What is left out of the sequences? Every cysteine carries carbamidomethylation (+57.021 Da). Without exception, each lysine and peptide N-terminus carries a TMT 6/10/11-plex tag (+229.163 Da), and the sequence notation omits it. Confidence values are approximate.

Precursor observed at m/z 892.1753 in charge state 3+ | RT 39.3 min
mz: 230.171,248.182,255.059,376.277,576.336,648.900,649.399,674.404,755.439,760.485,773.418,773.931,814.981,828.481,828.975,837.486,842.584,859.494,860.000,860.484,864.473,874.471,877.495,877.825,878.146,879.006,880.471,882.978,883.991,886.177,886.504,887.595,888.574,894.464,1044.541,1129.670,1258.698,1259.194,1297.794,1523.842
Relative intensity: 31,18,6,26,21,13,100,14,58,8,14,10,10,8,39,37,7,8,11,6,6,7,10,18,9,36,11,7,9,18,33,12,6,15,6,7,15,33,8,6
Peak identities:
  230.171 intact tag
  376.277 y1
  773.418 b10^2+
  880.471 y14^2+
  886.177 prec-H2O^3+
  886.504 prec-NH3^3+
  894.464 b12^2+
  1044.541 y17^2+
  1129.670 y8
Proposed peptides:
1. KSQIFSTASDNQPTVTIK plus a sodium ion in place of a proton (+21.982 Da), site not determined (0.35)
Neutral mass: 2673.504 Da

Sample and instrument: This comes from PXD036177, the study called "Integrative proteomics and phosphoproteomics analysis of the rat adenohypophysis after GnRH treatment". The biological material was derived from Rattus norvegicus. Sample conditions: material: adenohypophysis; multiplexed conditions: negative control and GnRH (gonadorelin) treated. Protease used: trypsin. MS instrument: Q Exactive HF | fragmentation: HCD.